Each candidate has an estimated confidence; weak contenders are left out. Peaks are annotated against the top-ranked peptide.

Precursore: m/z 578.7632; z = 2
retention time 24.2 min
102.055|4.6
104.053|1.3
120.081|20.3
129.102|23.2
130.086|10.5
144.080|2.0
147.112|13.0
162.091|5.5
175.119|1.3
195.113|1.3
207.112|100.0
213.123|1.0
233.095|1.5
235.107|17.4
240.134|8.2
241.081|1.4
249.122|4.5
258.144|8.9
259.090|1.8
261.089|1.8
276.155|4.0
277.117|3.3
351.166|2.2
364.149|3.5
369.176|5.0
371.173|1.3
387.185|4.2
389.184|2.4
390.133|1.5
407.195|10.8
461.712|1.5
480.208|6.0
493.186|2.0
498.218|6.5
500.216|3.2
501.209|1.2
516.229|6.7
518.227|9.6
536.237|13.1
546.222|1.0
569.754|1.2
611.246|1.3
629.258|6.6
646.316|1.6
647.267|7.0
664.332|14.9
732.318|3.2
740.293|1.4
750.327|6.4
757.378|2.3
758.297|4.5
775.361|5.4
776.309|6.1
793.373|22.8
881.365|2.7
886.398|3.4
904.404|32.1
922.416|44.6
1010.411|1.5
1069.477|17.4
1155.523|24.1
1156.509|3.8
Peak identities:
147.112	y1+ +K
276.155	y2+ +E
407.195	y3+ +M
536.237	y4+ +E
664.332	y5+ +K
793.373	y6+ +E
922.416	y7+ +E
461.712	y7++
1069.477	y8+ +F
235.107	b2+ +SF
364.149	b3+ +E
493.186	b4+ +E
750.327	b6+ +KE
881.365	b7+ +M
1010.411	b8+ +E
129.102	y1-H2O+
130.086	y1-NH3+
258.144	y2-H2O+
389.184	y3-H2O+
518.227	y4-H2O+
646.316	y5-H2O+
775.361	y6-H2O+
904.404	y7-H2O+
732.318	b6-H2O+
207.112	a2+
569.754	parent-H2O++
1156.509	parent+
233.095	internal EM-CO
241.081	internal EE-H2O
249.122	internal FE-CO
259.090	internal EE
261.089	internal EM
277.117	internal FE
369.176	internal EEK-H2O
387.185	internal EEK
390.133	internal EME
516.229	internal EEKE
102.055	imm E
104.053	imm M
120.081	imm F
Ranked matches:
1. SFEEKEMEK, very high, 99%
Monoisotopic mass: 1155.5118 Da; Error: +0.0 ppm; Backbone bonds with an ion: 8 of 8; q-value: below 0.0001; Observed mass: 1155.512 Da

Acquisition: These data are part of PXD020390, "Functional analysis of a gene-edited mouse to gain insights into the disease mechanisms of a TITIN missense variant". The analysed material came from Mus musculus. Conditions of this sample: material: heart. Digestion was done with trypsin. Spectrometer: Q Exactive.